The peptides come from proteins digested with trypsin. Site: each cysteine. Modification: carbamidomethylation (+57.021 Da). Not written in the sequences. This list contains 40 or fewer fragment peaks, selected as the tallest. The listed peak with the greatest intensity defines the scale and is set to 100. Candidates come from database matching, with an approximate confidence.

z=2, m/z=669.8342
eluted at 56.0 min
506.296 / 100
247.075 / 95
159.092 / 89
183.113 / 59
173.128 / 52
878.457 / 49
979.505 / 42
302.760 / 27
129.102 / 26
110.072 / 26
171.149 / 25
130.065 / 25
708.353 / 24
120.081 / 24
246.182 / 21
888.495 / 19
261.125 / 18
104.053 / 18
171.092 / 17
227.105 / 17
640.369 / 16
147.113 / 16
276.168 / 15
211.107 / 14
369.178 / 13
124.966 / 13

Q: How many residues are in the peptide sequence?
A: It contains 12 residues.

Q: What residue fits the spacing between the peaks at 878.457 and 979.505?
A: The residue mass of threonine (T) is 101.048, which matches the gap of 101.048.

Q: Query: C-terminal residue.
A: The residue is lysine (K).

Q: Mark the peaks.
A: 147.113: y(1) | 246.182: y(2) | 506.296: y(4) | 708.353: y(6) | 878.457: y(8) | 979.505: y(9) | 247.075: b(2) | 129.102: y(1)-H2O | 261.125: internal PY | 104.053: imm. M

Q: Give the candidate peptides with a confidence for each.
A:
  MDITGLSDPYVK, probability 0.99

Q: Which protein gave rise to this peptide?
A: C2 domain-containing protein (Syt11, Q3TPH5, Mus musculus), residues 320 to 331; number of other genes with the same peptide: 1.